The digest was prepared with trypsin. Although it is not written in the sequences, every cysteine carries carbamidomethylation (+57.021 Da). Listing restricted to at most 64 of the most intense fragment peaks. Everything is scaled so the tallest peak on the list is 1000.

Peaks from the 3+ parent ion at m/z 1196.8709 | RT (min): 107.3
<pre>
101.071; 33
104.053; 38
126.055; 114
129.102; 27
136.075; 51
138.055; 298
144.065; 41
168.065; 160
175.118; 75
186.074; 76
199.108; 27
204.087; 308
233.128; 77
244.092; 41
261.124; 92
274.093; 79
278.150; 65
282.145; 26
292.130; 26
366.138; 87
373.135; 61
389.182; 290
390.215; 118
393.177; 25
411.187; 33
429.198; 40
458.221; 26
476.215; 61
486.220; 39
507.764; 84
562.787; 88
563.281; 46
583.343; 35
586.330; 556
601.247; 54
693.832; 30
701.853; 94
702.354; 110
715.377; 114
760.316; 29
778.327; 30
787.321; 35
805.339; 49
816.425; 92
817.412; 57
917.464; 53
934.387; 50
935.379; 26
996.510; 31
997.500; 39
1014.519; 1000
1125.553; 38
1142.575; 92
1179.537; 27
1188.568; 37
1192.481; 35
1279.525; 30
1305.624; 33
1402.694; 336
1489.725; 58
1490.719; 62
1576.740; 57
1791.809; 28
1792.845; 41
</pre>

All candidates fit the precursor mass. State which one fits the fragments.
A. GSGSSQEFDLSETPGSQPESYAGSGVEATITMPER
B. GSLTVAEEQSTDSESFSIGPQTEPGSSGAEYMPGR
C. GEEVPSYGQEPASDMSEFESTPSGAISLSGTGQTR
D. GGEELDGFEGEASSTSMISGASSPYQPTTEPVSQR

GGEELDGFEGEASSTSMISGASSPYQPTTEPVSQR (D).

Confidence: firm, 99%
Interpreted peaks:
- 1014.519: y9
- 586.330: y5
- 1402.694: y12
- 389.182: internal PYQ
- 390.215: y3
- 715.377: y6
- 702.354: y12²⁺ 13C
- 701.853: y12²⁺
- 261.124: internal PY
- 1142.575: y10
- 816.425: y7
- 562.787: y10-H2O²⁺
- 507.764: y9²⁺
- 233.128: internal PY-CO
- 175.118: y1
- 1490.719: y13 13C
- 373.135: b4
- 476.215: internal SPYQ
- 1489.725: y13
- 1576.740: y14
- 601.247: b6
- 917.464: y8
- 136.075: imm. Y
- 934.387: b9
- 805.339: b8
- 563.281: y10-NH3²⁺
- 244.092: b3
- 429.198: internal GEEL
- 486.220: b5
- 997.500: y9-NH3
- 104.053: imm. M
- 1125.553: y10-NH3
- 787.321: b8-H2O
- 101.071: imm. Q
- 1305.624: y11
- 996.510: y9-H2O
- 199.108: internal PT
- 292.130: internal YQ
- 458.221: a5